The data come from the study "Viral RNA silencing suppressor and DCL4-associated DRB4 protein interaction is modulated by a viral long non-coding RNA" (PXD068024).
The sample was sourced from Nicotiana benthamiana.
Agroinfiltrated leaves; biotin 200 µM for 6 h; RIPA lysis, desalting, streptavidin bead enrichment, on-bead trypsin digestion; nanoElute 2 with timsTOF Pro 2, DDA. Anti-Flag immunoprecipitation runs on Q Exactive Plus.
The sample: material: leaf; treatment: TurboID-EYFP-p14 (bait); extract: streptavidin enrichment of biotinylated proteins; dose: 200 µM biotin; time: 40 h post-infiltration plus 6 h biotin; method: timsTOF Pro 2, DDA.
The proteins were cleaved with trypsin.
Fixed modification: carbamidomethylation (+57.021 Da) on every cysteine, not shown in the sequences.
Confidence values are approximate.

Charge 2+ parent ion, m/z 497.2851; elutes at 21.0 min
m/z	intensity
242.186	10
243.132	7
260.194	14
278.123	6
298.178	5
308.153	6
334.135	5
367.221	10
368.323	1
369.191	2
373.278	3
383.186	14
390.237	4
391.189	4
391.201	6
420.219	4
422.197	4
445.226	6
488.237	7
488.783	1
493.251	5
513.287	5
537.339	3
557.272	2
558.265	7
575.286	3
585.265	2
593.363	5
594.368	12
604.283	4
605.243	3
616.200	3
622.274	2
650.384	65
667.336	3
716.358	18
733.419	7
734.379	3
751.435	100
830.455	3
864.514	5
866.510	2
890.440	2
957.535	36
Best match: ELTGGYIIK, firm
Modifications: none
Calculated mass: 992.5542 Da
Error: +1.4 ppm
Share of listed intensity explained: 61%
Cleavages seen: 6 of 8
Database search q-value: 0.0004
Neutral mass: 992.556 Da
Order not shown by the fragments: G5-Y6, I8-K9
Identified fragments: y2+ 260.194, y3+ 373.278, y5+ 593.363, y6+ 650.384, y7+ 751.435, y8+ 864.514, b2+ 243.132, b7+ 734.379, y2-H2O+ 242.186, y7-H2O+ 733.419, b4-H2O+ 383.186, b7-H2O+ 716.358, int YII 390.237